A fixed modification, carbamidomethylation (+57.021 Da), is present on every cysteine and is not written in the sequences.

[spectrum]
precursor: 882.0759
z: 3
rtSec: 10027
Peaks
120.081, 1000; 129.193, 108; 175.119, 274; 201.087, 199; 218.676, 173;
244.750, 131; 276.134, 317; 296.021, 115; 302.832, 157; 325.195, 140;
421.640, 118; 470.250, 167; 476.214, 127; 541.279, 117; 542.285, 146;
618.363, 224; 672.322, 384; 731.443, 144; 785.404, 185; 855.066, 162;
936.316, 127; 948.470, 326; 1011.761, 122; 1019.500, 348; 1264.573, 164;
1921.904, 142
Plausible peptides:
* EAFQAELSEFDINMAYLMATGHR | 90%
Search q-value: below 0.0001
Taxon: Proteus mirabilis
Neutral mass: 2643.206 Da
Peak identities:
120.081	immonium F
175.119	y1
201.087	b2
276.134	FQ internal
470.250	y4
476.214	b4
541.279	y5
672.322	y6
785.404	y7
948.470	y8
1019.500	y9
1264.573	y11

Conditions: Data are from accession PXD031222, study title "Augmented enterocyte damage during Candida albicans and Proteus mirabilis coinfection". Species in the dataset: Candida albicans and Proteus mirabilis HI4320. Sample details: strain: HI4320; medium: KBM cell culture medium; treatment: none (unconditioned medium); time: 5 h. enzyme=trypsin. Recorded on Q Exactive HF.